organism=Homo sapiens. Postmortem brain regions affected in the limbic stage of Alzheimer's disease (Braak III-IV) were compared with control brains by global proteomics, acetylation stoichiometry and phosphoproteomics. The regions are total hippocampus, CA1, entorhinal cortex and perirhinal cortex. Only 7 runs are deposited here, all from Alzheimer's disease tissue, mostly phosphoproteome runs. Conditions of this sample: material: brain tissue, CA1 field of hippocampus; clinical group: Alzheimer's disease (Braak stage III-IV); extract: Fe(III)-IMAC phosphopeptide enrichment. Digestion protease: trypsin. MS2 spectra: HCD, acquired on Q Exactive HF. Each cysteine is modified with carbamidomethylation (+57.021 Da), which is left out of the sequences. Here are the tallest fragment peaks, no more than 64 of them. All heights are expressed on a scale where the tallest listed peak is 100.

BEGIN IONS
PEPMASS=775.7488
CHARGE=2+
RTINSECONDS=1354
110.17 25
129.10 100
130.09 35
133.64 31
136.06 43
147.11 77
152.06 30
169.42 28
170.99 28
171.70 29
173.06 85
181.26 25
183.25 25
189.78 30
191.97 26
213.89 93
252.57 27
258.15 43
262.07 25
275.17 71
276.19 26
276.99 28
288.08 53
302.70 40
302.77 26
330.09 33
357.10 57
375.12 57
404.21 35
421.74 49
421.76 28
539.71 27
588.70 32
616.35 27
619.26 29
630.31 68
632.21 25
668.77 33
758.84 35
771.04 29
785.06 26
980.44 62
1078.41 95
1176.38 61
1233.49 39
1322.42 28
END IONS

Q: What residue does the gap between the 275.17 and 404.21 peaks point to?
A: The gap is 129.04, which matches glutamate (E), residue mass 129.04.

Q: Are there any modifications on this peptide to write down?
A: Yes, the following: phosphorylation on S7 and phosphorylation on S8.

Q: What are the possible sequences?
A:
* GDDSPDS(ph)S(ph)PEEQK (confidence 99%)

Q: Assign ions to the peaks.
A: 147.11 is y1, 275.17 is y2, 404.21 is y3, 630.31 is y5, 1176.38 is y9, 588.70 is y9²⁺, 632.21 is y10²⁺, 173.06 is b2, 288.08 is b3, 375.12 is b4, 129.10 is y1-H2O, 130.09 is y1-NH3, 258.15 is y2-NH3, 1078.41 is y9-H3PO4, 539.71 is y9-H3PO4²⁺, 357.10 is b4-H2O

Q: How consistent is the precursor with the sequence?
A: By calculation the m/z is 775.7502, which means an error of -1.8 ppm.

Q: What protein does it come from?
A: Ankyrin-2 (ANK2, Q01484), residues 3270 to 3282.

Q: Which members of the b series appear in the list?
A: b2, b3 and b4.